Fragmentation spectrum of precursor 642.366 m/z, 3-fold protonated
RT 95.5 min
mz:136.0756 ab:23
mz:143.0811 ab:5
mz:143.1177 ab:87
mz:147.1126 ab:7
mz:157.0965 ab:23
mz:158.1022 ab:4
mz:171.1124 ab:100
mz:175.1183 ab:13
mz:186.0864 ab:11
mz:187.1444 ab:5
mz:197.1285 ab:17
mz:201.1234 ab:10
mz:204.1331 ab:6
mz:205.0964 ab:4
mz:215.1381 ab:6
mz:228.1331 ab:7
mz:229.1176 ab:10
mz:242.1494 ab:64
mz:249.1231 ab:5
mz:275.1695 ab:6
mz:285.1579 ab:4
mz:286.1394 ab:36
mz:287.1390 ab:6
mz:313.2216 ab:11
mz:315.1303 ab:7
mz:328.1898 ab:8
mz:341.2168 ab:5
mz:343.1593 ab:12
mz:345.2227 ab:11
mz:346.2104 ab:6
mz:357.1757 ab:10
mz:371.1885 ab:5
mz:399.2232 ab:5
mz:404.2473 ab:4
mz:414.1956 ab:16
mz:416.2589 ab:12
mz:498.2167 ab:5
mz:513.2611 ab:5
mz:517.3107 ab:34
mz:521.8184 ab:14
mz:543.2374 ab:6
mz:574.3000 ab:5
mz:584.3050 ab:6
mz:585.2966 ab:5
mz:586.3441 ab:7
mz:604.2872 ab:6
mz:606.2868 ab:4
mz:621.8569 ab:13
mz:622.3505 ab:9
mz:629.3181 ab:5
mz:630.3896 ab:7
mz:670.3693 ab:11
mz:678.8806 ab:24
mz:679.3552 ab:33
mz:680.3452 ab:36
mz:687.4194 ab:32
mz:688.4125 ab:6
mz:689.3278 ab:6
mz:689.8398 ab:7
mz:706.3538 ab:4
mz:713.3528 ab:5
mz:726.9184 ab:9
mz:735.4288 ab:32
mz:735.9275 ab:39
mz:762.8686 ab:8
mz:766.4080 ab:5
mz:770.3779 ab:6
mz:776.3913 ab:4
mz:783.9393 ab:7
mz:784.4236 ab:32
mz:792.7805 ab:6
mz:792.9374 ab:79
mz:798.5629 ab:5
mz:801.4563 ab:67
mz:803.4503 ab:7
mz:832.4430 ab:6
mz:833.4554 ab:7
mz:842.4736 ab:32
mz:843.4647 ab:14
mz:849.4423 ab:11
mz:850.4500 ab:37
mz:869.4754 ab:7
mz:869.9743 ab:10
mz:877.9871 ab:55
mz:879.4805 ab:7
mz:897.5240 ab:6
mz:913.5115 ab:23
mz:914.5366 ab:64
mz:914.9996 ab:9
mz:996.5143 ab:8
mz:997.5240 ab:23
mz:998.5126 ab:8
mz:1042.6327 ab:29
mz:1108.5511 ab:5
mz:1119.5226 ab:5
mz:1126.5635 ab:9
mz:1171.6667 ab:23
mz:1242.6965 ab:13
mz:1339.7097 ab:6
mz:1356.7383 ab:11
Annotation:
175.1183	y1 +R
345.2227	y3 +GL
416.2589	y4 +A
517.3107	y5 +T
630.3896	y6 +L
687.4194	y7 +G
801.4563	y8 +N
914.5366	y9 +L
1042.6327	y10 +K
521.8184	y10++
1171.6667	y11 +E
586.3441	y11++
1242.6965	y12 +A
621.8569	y12++
1356.7383	y13 +N
678.8806	y13++
735.4288	y14++ +L
792.9374	y15++ +D
842.4736	y16++ +V
877.9871	y17++ +A
913.5115	y18++ +A
171.1124	b2 +VA
242.1494	b3 +A
341.2168	b4 +V
784.4236	y8-NH3
897.5240	y9-NH3
1339.7097	y13-NH3
670.3693	y13-NH3++
726.9184	y14-NH3++
783.9393	y15-H2O++
833.4554	y16-H2O++
869.4754	y17-NH3++
143.1177	a2
313.2216	a4
143.0811	int AA
186.0864	int NA
187.1444	int LT-CO
197.1285	int LT-H2O
201.1234	int DL-CO
215.1381	int LT
228.1331	int LN
229.1176	int DL
315.1303	int NAE
343.1593	int DLN
357.1757	int AAVD
399.2232	int AVDL
414.1956	int DLNA
735.9275	y14++ 13C
869.9743	y17-NH3++ 13C
Assignment: VAAVDLNAEKLNGLTAGLR
Estimated probability: 99%
Mods: none
Elemental formula: C83H145N25O27
Share of listed intensity explained: 70%
Bond coverage: 17 of 18
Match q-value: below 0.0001
Species: Bacillus atrophaeus
Measured neutral mass: 1924.076 Da
Order not shown by the fragments: G17-L18
Probably co-isolated: GVEFGIGFEAAGK (2+, m/z 641.33): y1 147.1126, b2 157.0965, y2 204.1331, y3 275.1695, b3 286.1394, y9 849.4423, y10 996.5143

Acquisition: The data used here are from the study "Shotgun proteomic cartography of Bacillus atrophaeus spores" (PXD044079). Sample source (organism): Bacillus atrophaeus ATCC 9372. Sample details: strain: ATCC 9372; material: spores; extract: SDS-PAGE single band, trypsin digest. Proteolysis was carried out with trypsin. Note that the instrument was Q Exactive HF.